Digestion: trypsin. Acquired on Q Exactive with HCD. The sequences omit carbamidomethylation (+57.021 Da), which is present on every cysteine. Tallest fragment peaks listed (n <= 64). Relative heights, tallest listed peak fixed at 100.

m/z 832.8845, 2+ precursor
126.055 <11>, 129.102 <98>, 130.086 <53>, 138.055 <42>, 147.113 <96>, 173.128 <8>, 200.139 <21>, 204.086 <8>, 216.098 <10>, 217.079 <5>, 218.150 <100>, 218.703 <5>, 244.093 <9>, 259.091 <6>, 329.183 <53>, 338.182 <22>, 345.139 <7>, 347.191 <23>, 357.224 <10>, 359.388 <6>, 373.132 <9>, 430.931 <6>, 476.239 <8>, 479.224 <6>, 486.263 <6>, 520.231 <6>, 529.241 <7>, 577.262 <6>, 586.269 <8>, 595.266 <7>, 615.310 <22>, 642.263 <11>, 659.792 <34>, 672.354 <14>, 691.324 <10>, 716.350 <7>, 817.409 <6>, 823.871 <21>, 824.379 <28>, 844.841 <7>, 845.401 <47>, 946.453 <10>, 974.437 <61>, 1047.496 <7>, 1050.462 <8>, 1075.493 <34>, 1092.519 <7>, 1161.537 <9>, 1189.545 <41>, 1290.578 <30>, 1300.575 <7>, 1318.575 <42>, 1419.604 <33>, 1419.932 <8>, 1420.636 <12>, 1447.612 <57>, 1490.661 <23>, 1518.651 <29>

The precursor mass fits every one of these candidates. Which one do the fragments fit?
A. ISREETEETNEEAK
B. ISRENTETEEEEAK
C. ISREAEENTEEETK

A (ISREETEETNEEAK).

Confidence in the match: almost certain, 99%
What each peak is:
147.113	y1
218.150	y2
347.191	y3
476.239	y4
691.324	y6
1050.462	y9
357.224	b3
486.263	b4
615.310	b5
716.350	b6
845.401	b7
974.437	b8
1075.493	b9
1189.545	b10
595.266	b10^2+
1318.575	b11
659.792	b11^2+
1447.612	b12
1518.651	b13
129.102	y1-H2O
130.086	y1-NH3
200.139	y2-H2O
329.183	y3-H2O
529.241	b9-H2O^2+
586.269	b10-H2O^2+
1300.575	b11-H2O
173.128	a2
817.409	a7
946.453	a8
1047.496	a9
1161.537	a10
1290.578	a11
1490.661	a13
823.871	precursor-H2O^2+
824.379	precursor-NH3^2+
216.098	internal TN
244.093	internal NE
259.091	internal EE
345.139	internal ETN
373.132	internal NEE